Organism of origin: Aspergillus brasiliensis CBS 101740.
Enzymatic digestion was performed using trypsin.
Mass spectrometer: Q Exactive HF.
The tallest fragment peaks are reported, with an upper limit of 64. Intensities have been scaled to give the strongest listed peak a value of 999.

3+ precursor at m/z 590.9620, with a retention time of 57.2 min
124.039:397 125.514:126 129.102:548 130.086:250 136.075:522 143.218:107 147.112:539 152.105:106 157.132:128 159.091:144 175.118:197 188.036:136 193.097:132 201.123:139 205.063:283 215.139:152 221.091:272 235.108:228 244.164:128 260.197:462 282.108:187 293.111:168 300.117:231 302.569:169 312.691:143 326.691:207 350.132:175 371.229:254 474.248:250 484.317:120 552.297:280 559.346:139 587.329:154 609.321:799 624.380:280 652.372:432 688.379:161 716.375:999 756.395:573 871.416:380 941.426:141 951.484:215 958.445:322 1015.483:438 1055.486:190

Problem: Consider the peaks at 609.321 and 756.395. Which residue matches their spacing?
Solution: Delta = 147.074; match: phenylalanine (F) (residue mass 147.068).

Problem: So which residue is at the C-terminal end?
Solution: K, that is, lysine.

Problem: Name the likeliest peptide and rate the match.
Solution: GM(ox)LRIEPSDFGYELK (99%)

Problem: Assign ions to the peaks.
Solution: y1-H2O = 129.102, y1-NH3 = 130.086, imm. Y = 136.075, y1 = 147.112, GY-CO internal = 193.097, b2 = 205.063, GY internal = 221.091, y2 = 260.197, PSD-H2O internal = 282.108, YE internal = 293.111, PSD internal = 300.117, SDF internal = 350.132, y3-H2O = 371.229, b4 = 474.248, y4 = 552.297, b5 = 587.329, y5 = 609.321, b6-CH4SO = 652.372, a6 = 688.379, b6 = 716.375, y6 = 756.395, y7 = 871.416, y8-NH3 = 941.426, b9-CH4SO = 951.484, y8 = 958.445, b9 = 1015.483, y9 = 1055.486

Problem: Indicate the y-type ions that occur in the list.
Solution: y1, y2, y4, y5, y6, y7, y8 and y9.

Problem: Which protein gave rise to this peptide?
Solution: Cholesterol oxidase (ASPBRDRAFT_204420, A0A1L9URA2), residues 867 to 881.

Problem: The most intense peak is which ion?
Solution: m/z 716.375 represents b6, namely the first 6 residues (GMLRIE), charge 1+.

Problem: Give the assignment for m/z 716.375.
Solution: At m/z 716.375 the ion is b6, which denotes the first 6 residues (GMLRIE), charge 1+.